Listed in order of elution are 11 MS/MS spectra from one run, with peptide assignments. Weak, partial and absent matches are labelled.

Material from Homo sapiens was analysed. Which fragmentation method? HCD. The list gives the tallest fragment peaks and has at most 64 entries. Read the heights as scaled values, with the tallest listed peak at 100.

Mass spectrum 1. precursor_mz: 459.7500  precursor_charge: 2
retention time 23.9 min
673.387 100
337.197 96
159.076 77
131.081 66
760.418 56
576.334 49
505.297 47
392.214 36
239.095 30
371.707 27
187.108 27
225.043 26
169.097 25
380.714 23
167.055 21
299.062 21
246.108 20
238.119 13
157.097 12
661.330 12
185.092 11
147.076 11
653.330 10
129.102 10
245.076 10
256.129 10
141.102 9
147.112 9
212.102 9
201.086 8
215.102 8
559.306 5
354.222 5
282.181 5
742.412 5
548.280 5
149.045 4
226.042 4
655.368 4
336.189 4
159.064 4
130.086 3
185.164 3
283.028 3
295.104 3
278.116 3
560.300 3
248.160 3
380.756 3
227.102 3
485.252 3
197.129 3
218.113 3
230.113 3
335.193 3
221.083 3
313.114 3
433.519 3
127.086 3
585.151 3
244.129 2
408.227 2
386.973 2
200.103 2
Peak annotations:
y1 +K	147.112
y2 +T	248.160
y3 +S	335.193
y4 +G	392.214
y5 +L	505.297
y6 +A	576.334
y7 +P	673.387
y7 2+	337.197
y8 +S	760.418
y8 2+	380.714
b2 +SA	159.076
b3 +S	246.108
y1-H2O	129.102
y1-NH3	130.086
y6-NH3	559.306
y8-H2O	742.412
y8-H2O 2+	371.707
b8-H2O	653.330
a2	131.081
a3	218.113
internal-PA-CO	141.102
internal-SP-CO	157.097
internal-PA	169.097
internal-SP	185.092
internal-ASP-H2O	238.119
internal-ASP	256.129
internal-PAL	282.181
Putative peptide: SASPALGSTK, 90%
Share of listed intensity explained: 74%
Organism: Homo sapiens

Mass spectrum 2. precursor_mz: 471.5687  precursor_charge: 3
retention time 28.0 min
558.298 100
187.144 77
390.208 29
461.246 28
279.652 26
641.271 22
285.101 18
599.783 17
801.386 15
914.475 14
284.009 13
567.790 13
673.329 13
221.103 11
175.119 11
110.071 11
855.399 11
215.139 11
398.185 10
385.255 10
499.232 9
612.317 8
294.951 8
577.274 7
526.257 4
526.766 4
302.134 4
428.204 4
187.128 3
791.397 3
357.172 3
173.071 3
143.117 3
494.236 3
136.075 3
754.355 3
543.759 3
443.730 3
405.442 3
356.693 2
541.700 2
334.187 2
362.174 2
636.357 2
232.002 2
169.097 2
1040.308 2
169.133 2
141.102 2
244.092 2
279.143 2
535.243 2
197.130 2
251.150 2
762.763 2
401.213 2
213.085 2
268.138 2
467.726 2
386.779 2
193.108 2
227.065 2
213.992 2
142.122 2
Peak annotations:
y1 +R	175.119
y3 +SQ	390.208
y4 +A	461.246
y5 +P	558.298
y5 2+	279.652
y6 +D	673.329
y7 +Q	801.386
y8 +I	914.475
y10 2+ +M(+15.99)H	599.783
b2 +TI	215.139
b3 +M(+15.99)	362.174
b4 +H	499.232
b5 +I	612.317
b7 +QD	855.399
b7 2+	428.204
b2-H2O	197.130
b8-H2O 2+	467.726
a2	187.144
internal-PA-CO	141.102
internal-PA	169.097
internal-DP	213.085
internal-QD	244.092
internal-HI	251.150
internal-M(+15.99)H	285.101
internal-IM(+15.99)H	398.185
internal-HIQD	494.236
imm. H	110.071
Putative peptide: TIM(+15.99)HIQDPASQR, 99%
Share of listed intensity explained: 73%
Organism: Homo sapiens

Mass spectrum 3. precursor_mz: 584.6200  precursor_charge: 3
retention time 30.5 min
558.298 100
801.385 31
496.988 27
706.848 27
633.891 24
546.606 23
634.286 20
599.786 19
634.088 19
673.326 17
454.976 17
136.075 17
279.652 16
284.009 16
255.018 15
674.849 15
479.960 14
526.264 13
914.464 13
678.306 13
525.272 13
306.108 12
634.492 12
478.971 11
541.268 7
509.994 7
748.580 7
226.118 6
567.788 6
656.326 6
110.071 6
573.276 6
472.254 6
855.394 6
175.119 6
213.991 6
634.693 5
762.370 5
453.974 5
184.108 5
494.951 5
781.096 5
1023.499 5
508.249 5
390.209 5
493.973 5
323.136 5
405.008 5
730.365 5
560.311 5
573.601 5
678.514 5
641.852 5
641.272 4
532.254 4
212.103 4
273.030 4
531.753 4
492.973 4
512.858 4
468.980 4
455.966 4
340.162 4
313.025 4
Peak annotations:
y1 +R	175.119
y3 +SQ	390.209
y5 +PA	558.298
y5 2+	279.652
y6 +D	673.326
y7 +Q	801.385
y8 +I	914.464
y9 2+ +H	526.264
y10 2+ +M(+15.99)	599.786
y11 2+ +I	656.326
y12 2+ +T	706.848
y14 3+ +PQ	546.606
b2 +NP	212.103
b3 +Q	340.162
y5-NH3	541.268
y10-CH4SO 2+	567.788
y12-CH4SO 2+	674.849
y13-NH3 2+	762.370
b3-NH3	323.136
b9-NH3 2+	531.753
a2	184.108
internal-PQ	226.118
imm. H	110.071
b9-NH3 2+ M+1	532.254
Putative peptide: NPQTIM(+15.99)HIQDPASQR, 99%
Share of listed intensity explained: 49%
Organism: Homo sapiens

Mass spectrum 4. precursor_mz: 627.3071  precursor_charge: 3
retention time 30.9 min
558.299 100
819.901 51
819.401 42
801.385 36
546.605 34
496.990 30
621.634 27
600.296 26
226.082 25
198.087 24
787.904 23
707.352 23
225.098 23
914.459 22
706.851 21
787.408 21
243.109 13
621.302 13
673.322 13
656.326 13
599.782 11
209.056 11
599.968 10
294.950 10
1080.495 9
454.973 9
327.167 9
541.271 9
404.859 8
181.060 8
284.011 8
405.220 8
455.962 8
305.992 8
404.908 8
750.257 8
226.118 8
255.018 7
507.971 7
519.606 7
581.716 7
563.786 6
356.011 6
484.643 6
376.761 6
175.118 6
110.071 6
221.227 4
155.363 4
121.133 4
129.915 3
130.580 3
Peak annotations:
y1 +R	175.118
y5	558.299
y6 +D	673.322
y7 +Q	801.385
y8 +I	914.459
y10 2+ +M(+15.99)H	599.782
y11 2+ +I	656.326
y12 2+ +T	706.851
y14 2+ +PQ	819.401
y14 3+	546.605
b2 +QN	243.109
y5-NH3	541.271
y14-CH4SO 2+	787.408
b2-H2O	225.098
b2-NH3	226.082
p-H2O 3+	621.302
p-NH3 3+	621.634
internal-PQ	226.118
internal-PQT	327.167
imm. H	110.071
y12 2+ M+1	707.352
y14-CH4SO 2+ M+1	787.904
y14 2+ M+1	819.901
Putative peptide: QNPQTIM(+15.99)HIQDPASQR, 99%
Share of listed intensity explained: 68%
Organism: Homo sapiens

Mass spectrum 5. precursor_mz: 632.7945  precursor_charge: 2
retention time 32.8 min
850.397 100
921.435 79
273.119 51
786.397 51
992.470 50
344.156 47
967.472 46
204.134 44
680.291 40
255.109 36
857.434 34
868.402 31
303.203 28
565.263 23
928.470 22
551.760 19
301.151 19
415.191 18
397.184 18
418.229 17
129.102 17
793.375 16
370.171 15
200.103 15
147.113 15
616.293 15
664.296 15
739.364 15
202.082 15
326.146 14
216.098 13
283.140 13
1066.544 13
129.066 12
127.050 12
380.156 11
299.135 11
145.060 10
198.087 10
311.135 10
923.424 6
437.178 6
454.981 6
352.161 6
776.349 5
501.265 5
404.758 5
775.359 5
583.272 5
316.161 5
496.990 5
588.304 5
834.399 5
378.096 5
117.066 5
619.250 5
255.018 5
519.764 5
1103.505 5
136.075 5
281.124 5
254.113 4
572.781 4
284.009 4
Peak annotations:
y1 +K	147.113
y2 +G	204.134
y3 +V	303.203
y4 +D	418.229
y5 +M(+15.99)	565.263
y6 +D	680.291
y7 +L	793.375
y8 +G	850.397
y9 +A	921.435
y10 +A	992.470
b2 +GS	145.060
b3 +Q	273.119
b4 +A	344.156
b5 +A	415.191
y1-H2O	129.102
y5-CH4SO	501.265
y6-CH4SO	616.293
y7-H2O	775.359
y7-NH3	776.349
y8-CH4SO	786.397
y9-CH4SO	857.434
y10-CH4SO	928.470
y11-NH3	1103.505
y11-H2O 2+	551.760
b2-H2O	127.050
b3-H2O	255.109
b4-H2O	326.146
a2	117.066
a4	316.161
internal-AG	129.066
internal-SQ-H2O	198.087
internal-QA	200.103
internal-SQ	216.098
internal-DM(+15.99)D	378.096
Putative peptide: GSQAAGLDM(+15.99)DVGK, 99%
Share of listed intensity explained: 73%
Organism: Homo sapiens

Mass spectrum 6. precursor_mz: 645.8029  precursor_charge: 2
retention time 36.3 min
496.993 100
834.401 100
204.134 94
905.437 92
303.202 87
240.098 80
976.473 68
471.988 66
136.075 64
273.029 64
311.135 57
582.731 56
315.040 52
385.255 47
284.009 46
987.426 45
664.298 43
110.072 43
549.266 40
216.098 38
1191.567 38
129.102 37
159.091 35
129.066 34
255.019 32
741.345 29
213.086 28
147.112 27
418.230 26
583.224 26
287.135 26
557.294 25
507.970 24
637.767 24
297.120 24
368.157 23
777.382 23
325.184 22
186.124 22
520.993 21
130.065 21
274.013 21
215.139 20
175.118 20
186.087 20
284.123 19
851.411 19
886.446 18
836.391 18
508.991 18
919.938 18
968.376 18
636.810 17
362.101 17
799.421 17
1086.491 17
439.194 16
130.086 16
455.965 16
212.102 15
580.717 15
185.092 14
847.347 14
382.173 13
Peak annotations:
y1 +K	147.112
y2 +G	204.134
y3 +V	303.202
y4 +D	418.230
y5 +M	549.266
y6 +D	664.298
y7 +L	777.382
y8 +G	834.401
y9 +A	905.437
y10 +A	976.473
y12 +SQ	1191.567
y1-H2O	129.102
y1-NH3	130.086
y2-H2O	186.124
b3-H2O	297.120
b4-H2O	368.157
b5-H2O	439.194
a3	287.135
internal-DMD	362.101
Putative peptide: (+42.01)-GSQAAGLDMDVGK, 99%
Share of listed intensity explained: 37%
Organism: Homo sapiens

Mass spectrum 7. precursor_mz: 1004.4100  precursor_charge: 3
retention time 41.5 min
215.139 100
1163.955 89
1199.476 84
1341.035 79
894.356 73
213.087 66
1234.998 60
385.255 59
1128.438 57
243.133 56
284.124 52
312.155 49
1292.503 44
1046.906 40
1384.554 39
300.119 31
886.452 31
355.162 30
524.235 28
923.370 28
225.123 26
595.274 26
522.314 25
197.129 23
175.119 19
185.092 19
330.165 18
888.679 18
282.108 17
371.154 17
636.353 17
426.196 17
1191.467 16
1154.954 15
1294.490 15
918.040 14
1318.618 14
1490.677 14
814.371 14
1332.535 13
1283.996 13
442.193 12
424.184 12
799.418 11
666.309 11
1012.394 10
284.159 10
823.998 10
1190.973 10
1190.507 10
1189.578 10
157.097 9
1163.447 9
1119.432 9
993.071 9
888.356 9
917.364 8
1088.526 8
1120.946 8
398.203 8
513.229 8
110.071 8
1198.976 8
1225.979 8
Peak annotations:
b2 +EL	243.133
b3 +S	330.165
y20-H2O 2+	1190.973
y20-NH3 2+	1191.467
y22-H2O 2+	1283.996
y23-H2O 2+	1332.535
b2-H2O	225.123
b3-H2O	312.155
b5-H2O	524.235
b6-H2O	595.274
b7-H2O	666.309
a2	215.139
internal-SPD-H2O	282.108
internal-PDA	284.124
internal-SPD	300.119
internal-PDAA	355.162
internal-SPDA	371.154
internal-PDAAA	426.196
imm. H	110.071
Putative peptide: ELSPDAAAYC(+57.02)C(+57.02)SAC(+57.02)HGDETWSYNHPI, 60%; else something else, 40%

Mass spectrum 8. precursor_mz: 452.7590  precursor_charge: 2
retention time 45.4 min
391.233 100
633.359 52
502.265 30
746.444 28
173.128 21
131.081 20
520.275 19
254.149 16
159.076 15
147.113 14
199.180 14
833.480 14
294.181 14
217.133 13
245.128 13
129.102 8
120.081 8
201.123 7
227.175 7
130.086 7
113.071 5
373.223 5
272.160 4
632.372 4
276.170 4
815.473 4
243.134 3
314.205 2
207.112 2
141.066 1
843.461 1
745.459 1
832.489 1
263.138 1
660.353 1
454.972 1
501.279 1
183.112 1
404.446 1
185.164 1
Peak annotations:
y1 +K	147.113
y2 +F	294.181
y3 +P	391.233
y4 +Q(+0.98)	520.275
y5 +L	633.359
y6 +L	746.444
y7 +S	833.480
b2 +AS	159.076
b3 +L	272.160
y1-H2O	129.102
y1-NH3	130.086
y2-H2O	276.170
y3-H2O	373.223
y4-H2O	502.265
b2-H2O	141.066
b3-H2O	254.149
a2	131.081
internal-SL-CO	173.128
internal-SL-H2O	183.112
internal-LL-CO	199.180
internal-SL	201.123
internal-PF-CO	217.133
internal-LL	227.175
internal-LQ(+0.98)	243.134
internal-PF	245.128
internal-SLL	314.205
imm. F	120.081
Putative peptide: ASLLQ(+0.98)PFK, 99%
Share of listed intensity explained: 94%
Organism: Homo sapiens

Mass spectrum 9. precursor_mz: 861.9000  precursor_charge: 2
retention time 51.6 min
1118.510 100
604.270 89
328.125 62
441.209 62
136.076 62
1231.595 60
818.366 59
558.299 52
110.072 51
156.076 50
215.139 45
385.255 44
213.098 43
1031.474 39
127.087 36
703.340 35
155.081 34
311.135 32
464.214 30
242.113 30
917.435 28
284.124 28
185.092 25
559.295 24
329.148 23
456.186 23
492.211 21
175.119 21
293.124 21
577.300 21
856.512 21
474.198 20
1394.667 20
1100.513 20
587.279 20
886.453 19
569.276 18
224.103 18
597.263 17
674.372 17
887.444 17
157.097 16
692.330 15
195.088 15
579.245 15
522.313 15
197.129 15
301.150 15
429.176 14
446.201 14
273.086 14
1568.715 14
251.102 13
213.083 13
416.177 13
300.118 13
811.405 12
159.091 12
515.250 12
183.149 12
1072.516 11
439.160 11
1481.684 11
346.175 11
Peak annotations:
y1 +H	156.076
y2 +G	213.098
y3 +D	328.125
y4 +L	441.209
y5 +Y	604.270
y6 +V	703.340
y7 +D	818.366
y8 +V	917.435
y9 +N	1031.474
y10 +S	1118.510
y11 +L	1231.595
y12 +Y	1394.667
y13 +S	1481.684
y14 +S	1568.715
b2 +GP	155.081
b3 +S	242.113
b4 +S	329.148
b5 +Y	492.211
b7 +LS	692.330
y2-H2O	195.088
b3-H2O	224.103
b4-H2O	311.135
b5-H2O	474.198
b6-H2O	587.279
a2	127.087
a4	301.150
a5	464.214
internal-PS-CO	157.097
internal-PS	185.092
internal-SY	251.102
internal-SNVD	416.177
imm. H	110.072
imm. Y	136.076
Putative peptide: GPSSYLSNVDVYLDGH, 99%
Share of listed intensity explained: 66%
Organism: Homo sapiens

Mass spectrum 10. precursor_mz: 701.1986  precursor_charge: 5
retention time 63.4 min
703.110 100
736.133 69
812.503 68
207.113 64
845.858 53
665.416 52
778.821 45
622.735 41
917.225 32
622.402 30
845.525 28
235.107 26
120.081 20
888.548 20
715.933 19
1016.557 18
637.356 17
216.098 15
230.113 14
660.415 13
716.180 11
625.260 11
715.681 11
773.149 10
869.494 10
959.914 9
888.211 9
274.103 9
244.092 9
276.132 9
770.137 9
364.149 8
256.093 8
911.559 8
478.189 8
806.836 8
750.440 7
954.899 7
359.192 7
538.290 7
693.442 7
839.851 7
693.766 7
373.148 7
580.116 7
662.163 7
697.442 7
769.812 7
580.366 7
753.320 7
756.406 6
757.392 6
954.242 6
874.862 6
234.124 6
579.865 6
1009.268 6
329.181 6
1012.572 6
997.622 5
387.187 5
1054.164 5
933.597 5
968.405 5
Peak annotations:
y17 3+	622.402
y18 2+ +E	997.622
y18 3+	665.416
y19 2+ +I	1054.164
y19 3+	703.110
y20 3+ +V	736.133
y21 3+ +Q	778.821
y22 3+ +T	812.503
y23 3+ +V	845.525
y24 3+ +Q	888.211
y25 3+ +S	917.225
y26 3+ +Q	959.914
b2 +SF	235.107
b3 +E	364.149
b4 +N	478.189
b5 +F	625.260
b6 +Q	753.320
b8 +SQ	968.405
a2	207.113
internal-QS	216.098
internal-TQ	230.113
internal-EN	244.092
internal-FQ	276.132
internal-QVT	329.181
imm. F	120.081
y17 3+ M+1	622.735
y23 3+ M+1	845.858
y24 3+ M+1	888.548
Putative peptide: SFENFQSQVTQVIEGNAAVVLRSRLKVRVVK, 90%
Share of listed intensity explained: 72%
Organism: Homo sapiens

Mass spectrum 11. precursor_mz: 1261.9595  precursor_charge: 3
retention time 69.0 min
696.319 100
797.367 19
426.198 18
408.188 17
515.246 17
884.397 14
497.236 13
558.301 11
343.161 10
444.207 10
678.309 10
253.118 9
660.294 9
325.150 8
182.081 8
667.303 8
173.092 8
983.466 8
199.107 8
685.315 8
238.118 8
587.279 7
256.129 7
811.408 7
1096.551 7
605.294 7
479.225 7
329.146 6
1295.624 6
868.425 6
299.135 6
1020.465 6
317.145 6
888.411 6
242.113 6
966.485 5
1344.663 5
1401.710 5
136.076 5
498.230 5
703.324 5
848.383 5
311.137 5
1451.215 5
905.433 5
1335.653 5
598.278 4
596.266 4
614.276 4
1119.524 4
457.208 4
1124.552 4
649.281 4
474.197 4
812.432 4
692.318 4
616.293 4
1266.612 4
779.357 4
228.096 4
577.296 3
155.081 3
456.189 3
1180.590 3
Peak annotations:
y1 +Y	182.081
y2 +A	253.118
y7	696.319
y8 +T	797.367
y9 +S	884.397
y10 +V	983.466
y11 +I	1096.551
b2 +GP	155.081
b3 +S	242.113
b4 +S	329.146
b6 +YL	605.294
b7 +S	692.318
b9 +NV	905.433
b10 +D	1020.465
b11 +V	1119.524
b22 2+	1180.590
b24 2+ +GD	1266.612
b26 2+ +GV	1344.663
y7-H2O	678.309
y8-H2O	779.357
b4-H2O	311.137
b5-H2O	474.197
b6-H2O	587.279
b9-NH3	888.411
b26-H2O 2+	1335.653
a6	577.296
internal-TA	173.092
internal-TP	199.107
internal-PTG-H2O	238.118
internal-PTG	256.129
internal-GSTA	317.145
internal-PTGS	343.161
internal-PTGST	444.207
internal-PTGSTA	515.246
imm. Y	136.076
Putative peptide: GPSSYLSNVDVYLDGHLITTVQGDGVIVSTPTGSTAY, 90%
Share of listed intensity explained: 64%
Organism: Homo sapiens